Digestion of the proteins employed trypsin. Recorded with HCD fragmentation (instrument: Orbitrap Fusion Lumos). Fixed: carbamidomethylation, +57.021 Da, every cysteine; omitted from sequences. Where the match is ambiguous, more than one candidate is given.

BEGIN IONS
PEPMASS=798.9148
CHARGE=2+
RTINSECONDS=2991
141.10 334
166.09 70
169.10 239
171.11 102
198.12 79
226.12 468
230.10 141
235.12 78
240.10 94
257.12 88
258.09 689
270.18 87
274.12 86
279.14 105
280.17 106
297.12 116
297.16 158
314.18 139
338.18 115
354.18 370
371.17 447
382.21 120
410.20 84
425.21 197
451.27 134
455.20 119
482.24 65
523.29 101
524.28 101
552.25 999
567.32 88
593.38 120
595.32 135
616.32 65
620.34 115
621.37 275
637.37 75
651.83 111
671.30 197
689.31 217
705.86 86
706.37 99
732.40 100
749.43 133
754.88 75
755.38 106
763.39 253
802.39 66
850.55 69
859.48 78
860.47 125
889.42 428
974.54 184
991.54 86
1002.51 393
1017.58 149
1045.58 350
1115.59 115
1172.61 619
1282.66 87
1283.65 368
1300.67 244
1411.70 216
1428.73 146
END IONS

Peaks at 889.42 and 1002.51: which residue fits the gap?
gap=113.09; residue=leucine or isoleucine (L/I); residue mass=113.08

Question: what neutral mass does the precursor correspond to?
The calculation (m/z − 1.00728) × 2 returns 1595.815 Da.

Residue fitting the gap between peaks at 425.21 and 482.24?
The gap amounts to 57.03; the matching residue is glycine (G) at residue mass 57.02.

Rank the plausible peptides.
- APQQGLLSLHPCLY (high, 99%)

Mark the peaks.
a2 = 141.10 | b2 = 169.10 | int(GL) = 171.11 | int(PQ-CO) = 198.12 | int(PQ) = 226.12 | int(PC-CO) = 230.10 | int(HP) = 235.12 | int(QQ) = 257.12 | int(PC) = 258.09 | int(CL) = 274.12 | b3-H2O = 279.14 | b3 = 297.16 | int(SLH) = 338.18 | int(PQQ) = 354.18 | int(PCL) = 371.17 | b4 = 425.21 | int(LSLH) = 451.27 | y3 = 455.20 | b5 = 482.24 | b10 2+ = 523.29 | int(PQQGL) = 524.28 | y4 = 552.25 | a6 = 567.32 | b6 = 595.32 | int(PQQGLL) = 637.37 | b12 2+ = 651.83 | y5 = 689.31 | y12-H2O 2+ = 705.86 | y12-H2O 2+ iso1 = 706.37 | y13-NH3 2+ = 754.88 | y13-NH3 2+ iso1 = 755.38 | y13 2+ = 763.39 | y6 = 802.39 | y7 = 889.42 | y8 = 1002.51 | a10 = 1017.58 | b10 = 1045.58 | y9 = 1115.59 | y10 = 1172.61 | y11-H2O = 1282.66 | y11-NH3 = 1283.65 | y11 = 1300.67 | y12-NH3 = 1411.70 | y12 = 1428.73

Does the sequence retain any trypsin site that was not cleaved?
No missed cleavages.

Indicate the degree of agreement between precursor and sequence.
From the calculated m/z, 798.9138, an error of +1.3 ppm follows.

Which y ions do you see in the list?
y3, y4, y5, y6, y7, y8, y9, y10, y11, y12 and y13.